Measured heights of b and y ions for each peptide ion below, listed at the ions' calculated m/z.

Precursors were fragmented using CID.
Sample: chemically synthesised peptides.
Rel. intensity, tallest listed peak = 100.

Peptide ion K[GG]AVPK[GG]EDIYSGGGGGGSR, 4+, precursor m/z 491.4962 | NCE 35
157.595 1 b2++
160.090 2 y3++
175.119 4 y1
188.601 15 y4++
207.129 1 b3++
217.111 41 y5++
245.622 40 y6++
251.485 3 b5+++
262.151 15 y2
274.133 25 y7++
294.500 1 b6+++
302.644 17 y8++
314.182 9 b2
319.172 66 y3
332.842 1 b7+++
346.160 23 y9++
370.536 1 b8+++
376.194 100 y4
376.724 22 b5++
413.251 85 b3
424.891 3 b9+++
427.691 81 y10++
433.215 55 y5
441.246 24 b6++
453.902 15 b10+++
472.909 27 b11+++
484.233 5 y11++
485.227 3 y14+++
498.759 9 b7++
510.303 2 b4
510.923 38 b13+++
517.578 8 y15+++
529.930 80 b14+++
541.747 7 y12++
547.258 16 y7
548.937 49 b15+++
550.601 3 y16+++
555.301 86 b8++
567.945 10 b16+++
574.280 2 y17+++
596.955 11 b17+++
604.280 13 y8
606.268 8 y13++
636.833 30 b9++
680.349 23 b10++
691.312 9 y9
708.859 29 b11++
737.370 49 b12++
752.441 2 b5
765.881 54 b13++
775.863 9 y15++
794.392 12 b14++
822.902 2 b15++
825.398 1 y16++
854.375 1 y10
860.916 3 y17++

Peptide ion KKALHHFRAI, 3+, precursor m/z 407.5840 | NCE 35
129.102 7 b2++
289.692 2 b5++
322.187 100 y5++
358.222 11 b6++
359.240 5 y3
390.717 13 y6++
447.259 3 y7++
482.777 46 y8++
506.309 26 y4
545.325 3 b9++
546.825 74 y9++
578.377 15 b5
643.367 12 y5
780.426 1 y6

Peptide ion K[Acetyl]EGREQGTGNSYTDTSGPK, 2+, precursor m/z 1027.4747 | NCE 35
300.155 2 b2
301.187 6 y3
388.219 10 y4
489.267 55 y5
513.278 5 b4
593.776 1 b11++
604.294 13 y6
614.278 6 y12++
642.321 9 b5
705.341 18 y7
706.818 3 y14++
770.379 16 b6
771.339 3 y15++
783.345 2 b14++
827.401 6 b7
833.869 3 b15++
849.390 3 y16++
868.405 20 y8
877.901 100 y17++
905.896 2 b17++
928.448 8 b8
942.422 4 y18++
955.437 18 y9
985.470 9 b9
1069.480 5 y10
1099.513 15 b10
1126.501 15 y11
1186.545 9 b11
1227.549 5 y12
1284.570 13 y13
1349.608 23 b12
1412.629 3 y14
1450.656 9 b13
1541.671 7 y15
1565.683 90 b14
1666.730 10 b15
1753.762 10 b16
1754.794 7 y17
1810.784 15 b17

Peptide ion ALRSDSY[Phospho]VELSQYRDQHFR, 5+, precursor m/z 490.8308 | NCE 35
171.118 3 b3++
175.119 7 y1
185.128 7 b2
214.634 1 b4++
230.127 7 y3++
234.782 4 y5+++
272.148 4 b5++
294.156 33 y4++
315.664 4 b6++
322.187 15 y2
341.230 10 b3
351.670 2 y5++
383.856 12 y8+++
412.867 37 y9+++
428.262 37 b4
429.720 15 y6++
437.179 30 b7++
450.562 69 y10+++
459.246 24 y3
511.252 42 y7++
526.599 100 y12+++
543.289 19 b5
551.234 22 b9++
575.281 35 y8++
583.605 3 b14+++
587.305 9 y4
607.776 47 b10++
618.797 67 y9++
621.947 23 b15+++
630.321 10 b6
636.619 24 y14+++
651.292 12 b11++
664.633 3 b16+++
675.339 40 y10++
702.332 2 y5
703.972 3 y16+++
715.322 2 b12++
739.860 24 y11++
759.343 1 b18+++
789.395 4 y12++
793.701 2 y18+++
796.853 2 b13++
873.350 14 b7
874.904 9 b14++
954.425 2 y14++
972.419 4 b8
1101.461 3 b9

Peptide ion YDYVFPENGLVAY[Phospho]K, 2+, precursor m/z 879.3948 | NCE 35
279.098 3 b2
390.142 4 y2
442.161 14 b3
461.180 9 y3
535.750 2 y9++
541.229 12 b4
560.248 3 y4
609.284 6 y10++
673.332 1 y5
688.298 29 b5
730.354 7 y6
740.350 11 y12++
785.350 3 b6
797.863 1 y13++
844.396 4 y7
914.393 2 b7
973.439 3 y8
1028.436 2 b8
1070.492 100 y9
1085.457 1 b9
1198.542 2 b10
1217.560 51 y10
1297.610 6 b11
1316.629 5 y11
1368.647 4 b12
1611.677 2 b13